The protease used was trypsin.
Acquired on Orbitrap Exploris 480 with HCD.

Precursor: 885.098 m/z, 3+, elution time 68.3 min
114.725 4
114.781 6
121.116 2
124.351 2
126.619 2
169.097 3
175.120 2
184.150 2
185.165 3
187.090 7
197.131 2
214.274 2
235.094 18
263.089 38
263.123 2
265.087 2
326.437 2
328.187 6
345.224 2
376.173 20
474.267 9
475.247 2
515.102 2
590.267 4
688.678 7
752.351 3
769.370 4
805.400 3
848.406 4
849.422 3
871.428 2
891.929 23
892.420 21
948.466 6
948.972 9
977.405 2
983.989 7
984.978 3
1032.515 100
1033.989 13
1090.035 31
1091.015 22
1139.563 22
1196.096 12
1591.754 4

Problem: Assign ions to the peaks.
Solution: 169.097 internal PA | 175.120 y1 | 235.094 a2 | 263.089 b2 | 328.187 internal IVD | 345.224 y3 | 376.173 b3 | 474.267 y4 | 475.247 b4 | 590.267 b5 | 752.351 y6 | 769.370 y14++ | 848.406 y16++ | 849.422 y7 | 871.428 b8 | 891.929 y17++ | 948.466 y18++ | 948.972 y18++ iso1 | 983.989 y19++ | 1032.515 y20++ | 1090.035 y21++ | 1139.563 y22++ | 1196.096 y23++ | 1591.754 y15-NH3

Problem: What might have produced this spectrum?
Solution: MMIVDPAISSAGPAGSYRPYDEGLR
Confidence: 0.99
Also possible: none found

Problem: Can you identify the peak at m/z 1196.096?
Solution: The peak at m/z 1196.096 comes from y23++, that is, the last 23 residues (IVDPAISSAGPAGSYRPYDEGLR), charge 2+.

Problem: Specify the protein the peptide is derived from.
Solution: Lysosomal alpha-glucosidase (Gaa, P70699), residues 439 to 463.

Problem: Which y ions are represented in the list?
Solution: y1, y3, y4, y6, y7, y14, y16, y17, y18, y19, y20, y21, y22 and y23.